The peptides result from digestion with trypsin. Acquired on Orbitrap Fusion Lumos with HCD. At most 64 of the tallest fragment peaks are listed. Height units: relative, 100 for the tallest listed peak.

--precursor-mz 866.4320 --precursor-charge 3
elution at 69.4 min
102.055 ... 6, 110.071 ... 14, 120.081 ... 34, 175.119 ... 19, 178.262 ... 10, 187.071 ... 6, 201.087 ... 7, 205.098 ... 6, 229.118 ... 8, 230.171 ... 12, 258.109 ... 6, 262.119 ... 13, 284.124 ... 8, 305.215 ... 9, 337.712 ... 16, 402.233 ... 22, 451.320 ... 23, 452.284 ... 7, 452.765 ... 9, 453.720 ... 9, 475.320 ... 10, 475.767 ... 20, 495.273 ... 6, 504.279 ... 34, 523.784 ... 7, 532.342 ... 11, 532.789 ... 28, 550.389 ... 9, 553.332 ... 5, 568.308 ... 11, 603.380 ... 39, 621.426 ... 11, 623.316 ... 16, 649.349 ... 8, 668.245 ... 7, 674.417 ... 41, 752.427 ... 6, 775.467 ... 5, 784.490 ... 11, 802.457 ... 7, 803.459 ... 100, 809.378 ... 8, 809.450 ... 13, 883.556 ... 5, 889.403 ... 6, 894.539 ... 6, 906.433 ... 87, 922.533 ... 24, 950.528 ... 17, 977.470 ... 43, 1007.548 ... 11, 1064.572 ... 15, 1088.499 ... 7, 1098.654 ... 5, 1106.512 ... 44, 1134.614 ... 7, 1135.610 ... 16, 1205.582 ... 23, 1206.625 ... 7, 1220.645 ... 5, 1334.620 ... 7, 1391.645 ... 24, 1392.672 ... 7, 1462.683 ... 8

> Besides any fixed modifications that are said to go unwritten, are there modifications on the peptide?
Yes, it carries a TMTpro tag on the N-terminus and deamidation on Q23.

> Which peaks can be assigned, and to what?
{"175.119": "y1 +R", "623.316": "y5", "809.378": "y7 +GE", "906.433": "y8 +P", "453.720": "y8 2+", "977.470": "y9 +A", "1106.512": "y10 +E", "1205.582": "y11 +V", "1334.620": "y12 +E", "1391.645": "y13 +G", "1462.683": "y14 +A", "475.320": "b2 +[+304.2071]-GL", "532.342": "b3 +G", "603.380": "b4 +A", "674.417": "b5 +A", "803.459": "b6 +E", "950.528": "b7 +F", "1007.548": "b8 +G", "1064.572": "b9 +G", "1135.610": "b10 +A", "889.403": "y8-NH3", "1088.499": "y10-H2O", "775.467": "a6", "922.533": "a7", "187.071": "internal-GE", "201.087": "internal-AE", "205.098": "internal-FG", "229.118": "internal-EV", "258.109": "internal-AGE", "262.119": "internal-FGG", "284.124": "internal-PGE", "102.055": "immonium E", "120.081": "immonium F", "305.215": "tag ion"}

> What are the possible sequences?
[+304.2071]-GLGAAEFGGAAGEVEAPGETFAQ[+0.9840]R
Assignment confidence: probable, 95%
Alternative assignments: none

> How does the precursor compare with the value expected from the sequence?
From the calculated m/z, 866.4316, an error of +0.5 ppm follows.

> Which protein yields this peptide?
Polymerase (RNA) II (DNA directed) polypeptide M (Polr2m, A0A3B2WBC6), residues 51 to 74.

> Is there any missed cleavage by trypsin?
Missed cleavages: none.

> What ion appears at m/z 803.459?
The signal at m/z 803.459 is annotated b6: the first 6 residues (GLGAAE), charge 1+.